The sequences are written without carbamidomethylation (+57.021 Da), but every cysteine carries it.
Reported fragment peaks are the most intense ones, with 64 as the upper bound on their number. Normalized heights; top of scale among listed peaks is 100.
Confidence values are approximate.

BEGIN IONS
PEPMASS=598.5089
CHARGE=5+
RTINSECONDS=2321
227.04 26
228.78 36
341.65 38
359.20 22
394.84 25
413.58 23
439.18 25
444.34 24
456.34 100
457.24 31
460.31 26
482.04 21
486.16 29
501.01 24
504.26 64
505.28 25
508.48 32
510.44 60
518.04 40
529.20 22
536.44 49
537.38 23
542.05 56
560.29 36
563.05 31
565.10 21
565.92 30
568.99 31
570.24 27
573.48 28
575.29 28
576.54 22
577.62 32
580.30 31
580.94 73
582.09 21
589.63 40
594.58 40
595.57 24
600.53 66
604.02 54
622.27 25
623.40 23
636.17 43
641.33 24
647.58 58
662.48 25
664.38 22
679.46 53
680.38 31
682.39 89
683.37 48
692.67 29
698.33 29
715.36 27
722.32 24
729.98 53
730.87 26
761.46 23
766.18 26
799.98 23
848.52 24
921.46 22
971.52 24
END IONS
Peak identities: y(9)++ (536.44) | y(10)++ +Q (600.53) | b(4) (504.26) | b(5) +A (575.29) | b(6) +S (662.48) | b(12)++ (594.58) | b(16)++ (715.36) | b(17)++ +T (766.18) | b(4)-H2O (486.16) | b(4) isotope (505.28)
Best hit: MPFQASPGGKGEGGGATTSAQVM(+15.99)VIKRPGR
Estimated confidence: secure
Competing matches: none
Modifications: oxidation on M23 | Backbone bonds with an ion: 8 of 29 | Source protein: Methyl-CpG-binding protein 2 (Mecp2, Q9Z2D6) | Observed mass: 2987.508 Da | Stretches of unproven order: M1-Q4, P7-E12, G13-A16, T18-A20, V22-R30

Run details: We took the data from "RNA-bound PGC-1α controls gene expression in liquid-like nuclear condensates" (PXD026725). This one is from Mus musculus. Protein digestion was performed with trypsin. Fragments were measured at unit resolution, so match them within 0.5 m/z.